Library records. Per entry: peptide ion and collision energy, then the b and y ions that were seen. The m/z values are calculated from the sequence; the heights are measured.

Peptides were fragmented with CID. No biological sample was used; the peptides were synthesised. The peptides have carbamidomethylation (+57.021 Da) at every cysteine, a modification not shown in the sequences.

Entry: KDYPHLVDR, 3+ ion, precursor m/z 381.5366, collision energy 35
145.577 | 1 = y2^2,
175.119 | 21 = y1,
195.111 | 1 = y3^2,
204.100 | 1 = b3^2,
244.129 | 2 = b2,
251.653 | 18 = y4^2,
252.626 | 1 = b4^2,
290.146 | 13 = y2,
320.182 | 20 = y5^2,
321.156 | 45 = b5^2,
377.698 | 1 = b6^2,
389.214 | 63 = y3,
407.193 | 2 = b3,
427.232 | 3 = b7^2,
450.240 | 36 = y7^2,
484.745 | 19 = b8^2,
502.298 | 92 = y4,
504.245 | 10 = b4,
507.754 | 100 = y8^2,
639.357 | 4 = y5,
641.304 | 15 = b5,
736.410 | 7 = y6,
754.388 | 1 = b6

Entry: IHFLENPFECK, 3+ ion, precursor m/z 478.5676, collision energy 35
147.113 | 1 = y1,
154.075 | 1 = y2^2,
251.150 | 3 = b2,
256.155 | 1 = b4^2,
292.131 | 1 = y4^2,
307.143 | 4 = y2,
320.676 | 2 = b5^2,
340.657 | 100 = y5^2,
377.698 | 19 = b6^2,
397.679 | 12 = y6^2,
426.224 | 9 = b7^2,
436.186 | 18 = y3,
462.200 | 1 = y7^2,
499.758 | 6 = b8^2,
511.303 | 3 = b4,
518.742 | 1 = y8^2,
564.280 | 2 = b9^2,
583.254 | 12 = y4,
592.276 | 3 = y9^2,
640.345 | 12 = b5,
644.295 | 2 = b10^2,
680.307 | 32 = y5,
754.388 | 32 = b6,
794.350 | 1 = y6,
851.441 | 1 = b7,
923.393 | 1 = y7

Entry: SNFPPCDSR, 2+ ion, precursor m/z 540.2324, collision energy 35
175.119 | 1 = y1,
202.082 | 18 = b2,
262.151 | 7 = y2,
269.108 | 1 = y4^2,
317.634 | 1 = y5^2,
349.151 | 35 = b3,
366.161 | 44 = y6^2,
377.178 | 2 = y3,
439.695 | 41 = y7^2,
446.203 | 3 = b4,
496.716 | 3 = y8^2,
537.209 | 1 = y4,
634.261 | 11 = y5,
703.287 | 2 = b6,
731.314 | 100 = y6,
818.314 | 8 = b7,
878.383 | 15 = y7,
905.346 | 1 = b8

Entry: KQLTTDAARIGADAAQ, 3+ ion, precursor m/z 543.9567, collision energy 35
218.114 | 3 = y2,
236.150 | 1 = b4^2,
257.161 | 1 = b2,
286.674 | 1 = b5^2,
289.151 | 1 = y3,
344.187 | 1 = b6^2,
370.245 | 1 = b3,
379.706 | 1 = b7^2,
401.214 | 1 = y8^2,
404.178 | 1 = y4,
415.224 | 1 = b8^2,
436.733 | 1 = y9^2,
472.251 | 1 = y10^2,
475.215 | 1 = y5,
493.275 | 4 = b9^2,
529.765 | 2 = y11^2,
532.236 | 8 = y6,
549.817 | 1 = b10^2,
572.340 | 1 = b5,
578.328 | 3 = b11^2,
580.289 | 1 = y12^2,
613.846 | 6 = b12^2,
630.813 | 1 = y13^2,
645.320 | 1 = y7,
671.360 | 5 = b13^2,
687.355 | 1 = y14^2,
687.367 | 1 = b6,
706.878 | 37 = b14^2,
742.397 | 100 = b15^2,
751.384 | 2 = y15^2,
758.404 | 3 = b7,
801.421 | 1 = y8,
829.441 | 1 = b8,
872.458 | 1 = y9,
943.496 | 1 = y10,
985.543 | 1 = b9,
1058.522 | 1 = y11,
1098.627 | 1 = b10

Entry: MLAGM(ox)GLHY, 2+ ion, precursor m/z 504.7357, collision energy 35
182.081 | 2 = y1,
245.126 | 28 = y4^2,
245.132 | 28 = b2,
316.169 | 11 = b3,
318.644 | 1 = y5^2,
319.140 | 9 = y2,
347.155 | 1 = y6^2,
373.190 | 1 = b4,
382.673 | 8 = y7^2,
414.199 | 10 = b8^2,
432.224 | 1 = y3,
439.215 | 9 = y8^2,
489.246 | 6 = y4,
520.226 | 2 = b5,
577.247 | 1 = b6,
636.281 | 3 = y5,
690.331 | 5 = b7,
693.302 | 25 = y6,
764.340 | 100 = y7,
827.390 | 2 = b8,
877.424 | 9 = y8

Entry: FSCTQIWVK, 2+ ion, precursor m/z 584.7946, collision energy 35
235.108 | 23 = b2,
246.181 | 12 = y2,
337.205 | 1 = y5^2,
387.729 | 2 = y6^2,
395.138 | 8 = b3,
432.261 | 59 = y3,
467.744 | 100 = y7^2,
496.186 | 9 = b4,
511.260 | 26 = y8^2,
545.345 | 41 = y4,
624.245 | 14 = b5,
673.403 | 22 = y5,
737.329 | 25 = b6,
774.451 | 57 = y6,
923.408 | 15 = b7,
934.482 | 72 = y7,
1021.514 | 17 = y8,
1022.476 | 42 = b8

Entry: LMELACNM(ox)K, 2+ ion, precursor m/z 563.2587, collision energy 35
245.132 | 28 = b2,
284.615 | 1 = y4^2,
294.148 | 3 = y2,
320.133 | 3 = y5^2,
374.174 | 30 = b3,
376.675 | 1 = y6^2,
408.191 | 17 = y3,
441.196 | 15 = y7^2,
487.258 | 28 = b4,
506.717 | 12 = y8^2,
558.296 | 1 = b5,
568.222 | 2 = y4,
639.259 | 63 = y5,
718.326 | 9 = b6,
752.343 | 45 = y6,
832.369 | 1 = b7,
881.386 | 100 = y7,
979.405 | 4 = b8,
1012.426 | 3 = y8